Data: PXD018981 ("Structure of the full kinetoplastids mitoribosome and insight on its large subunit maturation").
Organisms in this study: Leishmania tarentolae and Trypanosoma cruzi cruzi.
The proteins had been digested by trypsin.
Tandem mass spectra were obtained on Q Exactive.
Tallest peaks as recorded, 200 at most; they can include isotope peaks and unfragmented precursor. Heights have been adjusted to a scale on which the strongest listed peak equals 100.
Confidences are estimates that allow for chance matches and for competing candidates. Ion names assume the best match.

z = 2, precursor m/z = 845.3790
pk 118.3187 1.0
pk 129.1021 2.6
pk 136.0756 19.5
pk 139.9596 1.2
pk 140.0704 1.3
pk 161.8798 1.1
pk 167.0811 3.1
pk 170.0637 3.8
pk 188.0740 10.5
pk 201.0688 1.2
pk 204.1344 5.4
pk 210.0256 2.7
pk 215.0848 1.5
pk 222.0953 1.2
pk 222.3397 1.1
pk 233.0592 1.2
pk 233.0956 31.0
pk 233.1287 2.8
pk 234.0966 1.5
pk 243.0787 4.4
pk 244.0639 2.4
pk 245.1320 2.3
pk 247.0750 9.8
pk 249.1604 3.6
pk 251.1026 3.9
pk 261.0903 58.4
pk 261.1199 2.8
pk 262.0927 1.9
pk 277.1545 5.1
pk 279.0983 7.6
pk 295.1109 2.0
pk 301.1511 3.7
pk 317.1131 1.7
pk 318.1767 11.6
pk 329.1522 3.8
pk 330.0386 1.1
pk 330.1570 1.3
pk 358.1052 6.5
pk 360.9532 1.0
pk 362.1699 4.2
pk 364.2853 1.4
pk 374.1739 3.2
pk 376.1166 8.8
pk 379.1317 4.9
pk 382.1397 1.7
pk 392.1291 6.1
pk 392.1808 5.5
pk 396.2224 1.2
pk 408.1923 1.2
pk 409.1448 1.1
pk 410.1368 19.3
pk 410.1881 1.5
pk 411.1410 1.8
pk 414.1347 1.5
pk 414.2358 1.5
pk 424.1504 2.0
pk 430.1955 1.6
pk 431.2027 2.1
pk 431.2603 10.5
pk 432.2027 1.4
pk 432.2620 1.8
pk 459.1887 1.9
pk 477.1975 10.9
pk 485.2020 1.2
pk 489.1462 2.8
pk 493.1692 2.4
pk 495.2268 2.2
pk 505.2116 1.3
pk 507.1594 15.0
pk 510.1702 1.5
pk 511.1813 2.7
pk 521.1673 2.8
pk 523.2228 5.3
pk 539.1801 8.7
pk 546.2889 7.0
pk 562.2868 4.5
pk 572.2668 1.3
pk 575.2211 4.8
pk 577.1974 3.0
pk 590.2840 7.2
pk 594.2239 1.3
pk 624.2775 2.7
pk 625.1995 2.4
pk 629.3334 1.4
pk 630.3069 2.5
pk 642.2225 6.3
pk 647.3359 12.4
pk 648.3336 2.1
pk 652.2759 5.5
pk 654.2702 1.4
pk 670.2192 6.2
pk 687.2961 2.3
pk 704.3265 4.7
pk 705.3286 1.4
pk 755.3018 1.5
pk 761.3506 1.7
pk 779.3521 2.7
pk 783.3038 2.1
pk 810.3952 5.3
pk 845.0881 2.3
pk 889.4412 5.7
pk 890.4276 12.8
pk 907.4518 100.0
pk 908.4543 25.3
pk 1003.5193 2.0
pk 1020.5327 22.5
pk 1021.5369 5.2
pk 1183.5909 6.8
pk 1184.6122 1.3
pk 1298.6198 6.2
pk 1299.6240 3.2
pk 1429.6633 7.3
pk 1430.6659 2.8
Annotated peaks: 129.1021 -> y1-H2O, 136.0756 -> imm. Y, 204.1344 -> y2, 233.0956 -> a2, 234.0966 -> a2 iso1, 243.0787 -> b2-H2O, 247.0750 -> int MD, 249.1604 -> int YL-CO, 251.1026 -> int DY-CO, 261.0903 -> b2, 262.0927 -> b2 iso1, 277.1545 -> int YL, 279.0983 -> int DY, 301.1511 -> y3-NH3, 318.1767 -> y3, 358.1052 -> int EMD-H2O, 362.1699 -> int PYT, 376.1166 -> int EMD, 392.1291 -> b3, 392.1808 -> int DYL, 410.1368 -> int MDY, 411.1410 -> int MDY iso1, 414.2358 -> y4-NH3, 431.2603 -> y4, 432.2620 -> y4 iso1, 477.1975 -> int PYTD, 489.1462 -> b4-H2O, 507.1594 -> b4, 523.2228 -> int MDYL, 539.1801 -> int EMDY, 546.2889 -> y5, 590.2840 -> int PYTDL, 630.3069 -> y6-NH3, 642.2225 -> a5, 647.3359 -> y6, 648.3336 -> y6 iso1, 670.2192 -> b5, 704.3265 -> int PYTDLN, 705.3286 -> int PYTDLN iso1, 783.3038 -> b6, 810.3952 -> y7, 889.4412 -> y8-H2O, 890.4276 -> y8-NH3, 907.4518 -> y8, 908.4543 -> y8 iso1, 1003.5193 -> y9-NH3, 1020.5327 -> y9, 1021.5369 -> y9 iso1, 1183.5909 -> y10, 1298.6198 -> y11, 1299.6240 -> y11 iso1, 1429.6633 -> y12, 1430.6659 -> y12 iso1
Proposed sequence: MEMDYLPYTDLNGK
Confidence: 99%
PTMs: none | Chemical formula: C74H112N16O25S2 | Calculated monoisotopic mass: 1688.7426 Da | Precursor error: +0.5 ppm | Bonds covered: 11 of 13 | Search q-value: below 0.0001 | From protein: Uncharacterized protein (LtaPh_3001100, A0A640KMV1) | Residues: 196-209